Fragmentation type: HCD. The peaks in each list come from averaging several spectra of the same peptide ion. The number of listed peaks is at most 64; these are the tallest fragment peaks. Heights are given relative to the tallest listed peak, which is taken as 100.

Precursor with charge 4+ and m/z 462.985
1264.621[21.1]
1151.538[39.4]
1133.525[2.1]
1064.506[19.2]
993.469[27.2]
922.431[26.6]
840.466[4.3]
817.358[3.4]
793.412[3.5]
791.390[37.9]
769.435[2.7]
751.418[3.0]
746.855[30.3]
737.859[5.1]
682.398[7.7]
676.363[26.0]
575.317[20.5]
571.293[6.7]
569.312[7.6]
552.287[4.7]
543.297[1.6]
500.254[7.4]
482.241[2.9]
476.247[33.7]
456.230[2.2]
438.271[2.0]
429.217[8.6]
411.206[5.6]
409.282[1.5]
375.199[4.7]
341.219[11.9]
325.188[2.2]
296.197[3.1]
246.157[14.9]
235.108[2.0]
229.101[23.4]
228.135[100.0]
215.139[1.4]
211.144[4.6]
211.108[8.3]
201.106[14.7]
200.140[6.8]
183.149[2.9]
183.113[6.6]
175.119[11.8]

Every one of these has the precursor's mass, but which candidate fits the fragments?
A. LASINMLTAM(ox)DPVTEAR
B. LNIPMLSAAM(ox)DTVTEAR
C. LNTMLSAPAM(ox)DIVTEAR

Candidate B: LNIPMLSAAM(ox)DTVTEAR. Matching b and y ions: 5 for A, 14 for B and 6 for C.

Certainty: 0.98
Ions assigned: y1 175.119 | y2 246.157 | y3 375.199 | y4 476.247 | y5 575.317 | y6 676.363 | y7 791.390 | b2 228.135 | b3 341.219 | b4 438.271 | b5 569.312 | b6 682.398 | b7 769.435 | b8 840.466 | b2-NH3 211.108 | b5-NH3 552.287 | b7-H2O 751.418 | a2 200.140 | IP-CO internal 183.149 | PM-CO internal 201.106 | IP internal 211.144 | PM internal 229.101 | NIP internal 325.188 | PMLS internal 429.217 | NIPM internal 456.230 | PMLSA internal 500.254 | PMLSAA internal 571.293